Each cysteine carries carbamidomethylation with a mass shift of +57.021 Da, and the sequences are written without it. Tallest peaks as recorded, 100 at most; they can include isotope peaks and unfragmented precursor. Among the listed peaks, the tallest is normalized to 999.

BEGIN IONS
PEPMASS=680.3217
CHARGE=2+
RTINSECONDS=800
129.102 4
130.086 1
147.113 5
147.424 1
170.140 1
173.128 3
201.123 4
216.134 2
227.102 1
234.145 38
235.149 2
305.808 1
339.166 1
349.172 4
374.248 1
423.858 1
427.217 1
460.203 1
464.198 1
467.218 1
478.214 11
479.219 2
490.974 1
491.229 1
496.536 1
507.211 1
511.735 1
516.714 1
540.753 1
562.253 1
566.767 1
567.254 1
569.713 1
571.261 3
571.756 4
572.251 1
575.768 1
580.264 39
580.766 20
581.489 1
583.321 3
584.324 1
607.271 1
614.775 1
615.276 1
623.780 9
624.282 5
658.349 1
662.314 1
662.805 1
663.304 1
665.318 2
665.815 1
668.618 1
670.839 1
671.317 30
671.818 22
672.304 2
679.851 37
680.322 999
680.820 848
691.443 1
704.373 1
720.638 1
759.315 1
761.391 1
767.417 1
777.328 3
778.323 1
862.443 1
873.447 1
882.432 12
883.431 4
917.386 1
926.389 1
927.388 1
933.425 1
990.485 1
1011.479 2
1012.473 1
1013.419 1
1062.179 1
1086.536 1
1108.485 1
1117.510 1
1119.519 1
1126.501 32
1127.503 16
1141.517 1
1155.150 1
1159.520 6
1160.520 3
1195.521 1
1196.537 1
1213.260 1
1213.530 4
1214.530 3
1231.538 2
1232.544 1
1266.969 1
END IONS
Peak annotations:
* 147.113 = y1 +K
* 234.145 = y2 +S
* 349.172 = y3 +D
* 478.214 = y4 +E
* 777.328 = y7 +PSD
* 933.425 = y8 +R
* 467.218 = y8++
* 1159.520 = y10 +PE
* 580.264 = y10++
* 623.780 = y11++ +S
* 201.123 = b2 +LS
* 427.217 = b4 +PE
* 583.321 = b5 +R
* 882.432 = b8 +PSD
* 1011.479 = b9 +E
* 1126.501 = b10 +D
* 1213.530 = b11 +S
* 607.271 = b11++
* 129.102 = y1-H2O
* 130.086 = y1-NH3
* 216.134 = y2-H2O
* 460.203 = y4-H2O
* 759.315 = y7-H2O
* 1141.517 = y10-H2O
* 571.261 = y10-H2O++
* 571.756 = y10-NH3++
* 614.775 = y11-H2O++
* 1108.485 = b10-H2O
* 1195.521 = b11-H2O
* 173.128 = a2
* 671.317 = parent-H2O++
* 680.322 = parent++
* 227.102 = PE internal
* 235.149 = y2 M+1
* 479.219 = y4 M+1
* 580.766 = y10++ M+1
* 584.324 = b5 M+1
* 615.276 = y11-H2O++ M+1
* 624.282 = y11++ M+1
* 671.818 = parent-H2O++ M+1
* 680.820 = parent++ M+1
* 883.431 = b8 M+1
* 1012.473 = b9 M+1
* 1127.503 = b10 M+1
* 1160.520 = y10 M+1
* 1214.530 = b11 M+1
Match: LSPERPSDEDSK
Assignment confidence: 0.99
Could also be: -
Modifications: none; Molecular formula: C55H90N16O24; Calculated monoisotopic mass: 1358.6314 Da; Explained intensity: 97%; Bonds covered: 8 of 11; Neutral mass: 1358.629 Da

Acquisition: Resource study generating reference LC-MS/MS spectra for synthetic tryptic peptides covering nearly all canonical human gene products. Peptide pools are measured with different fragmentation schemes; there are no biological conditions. Sample details: run type: standard. Fragmented using HCD. Sample: chemically synthesised peptides.